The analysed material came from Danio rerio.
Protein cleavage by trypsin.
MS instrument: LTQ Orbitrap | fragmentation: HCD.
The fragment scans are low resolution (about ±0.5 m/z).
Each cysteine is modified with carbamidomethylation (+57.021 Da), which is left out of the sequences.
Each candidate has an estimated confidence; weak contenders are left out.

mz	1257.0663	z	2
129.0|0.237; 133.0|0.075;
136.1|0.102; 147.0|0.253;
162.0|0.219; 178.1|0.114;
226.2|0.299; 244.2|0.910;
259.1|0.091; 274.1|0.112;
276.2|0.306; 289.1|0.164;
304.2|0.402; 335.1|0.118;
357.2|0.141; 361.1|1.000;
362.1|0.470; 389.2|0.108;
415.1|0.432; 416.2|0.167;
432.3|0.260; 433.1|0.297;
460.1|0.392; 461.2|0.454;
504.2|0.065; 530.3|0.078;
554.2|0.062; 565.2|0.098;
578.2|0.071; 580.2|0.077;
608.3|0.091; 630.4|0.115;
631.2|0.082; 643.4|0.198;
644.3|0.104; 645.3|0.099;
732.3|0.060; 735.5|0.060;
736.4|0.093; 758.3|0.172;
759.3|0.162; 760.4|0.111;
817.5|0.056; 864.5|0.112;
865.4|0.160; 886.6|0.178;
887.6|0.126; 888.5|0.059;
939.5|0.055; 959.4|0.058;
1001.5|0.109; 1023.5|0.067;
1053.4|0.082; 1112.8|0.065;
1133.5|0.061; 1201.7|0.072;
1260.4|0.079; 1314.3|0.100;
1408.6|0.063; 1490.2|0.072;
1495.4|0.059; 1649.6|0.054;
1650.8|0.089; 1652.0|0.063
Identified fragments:
- 129.0: y1-H2O
- 136.1: imm(Y)
- 147.0: y1
- 162.0: a1
- 226.2: y2-H2O
- 244.2: y2
- 276.2: a2
- 304.2: b2
- 357.2: y3
- 361.1: b3
- 432.3: a4
- 460.1: b4
- 630.4: y5
- 735.5: b6
- 736.4: y13-H2O^2
- 758.3: y7
- 864.5: b7
- 886.6: y8
- 887.6: y8 isotope
- 1001.5: y9
- 1201.7: y11
- 1495.4: b12-NH3
- 1649.6: y14
First choice: (+26)-YNGVFQECCQAEDKGACLLPK
Match probability: 0.90
Also possible: none found
Modifications: an acetaldehyde adduct on the N-terminus; Explained intensity: 53%; Organism: Bos taurus; Precursor neutral mass: 2512.118 Da; Residues the ladder does not order: Y1-N2, F5-Q6, C8-Q10, A11-E12, G15-A16, C17-L18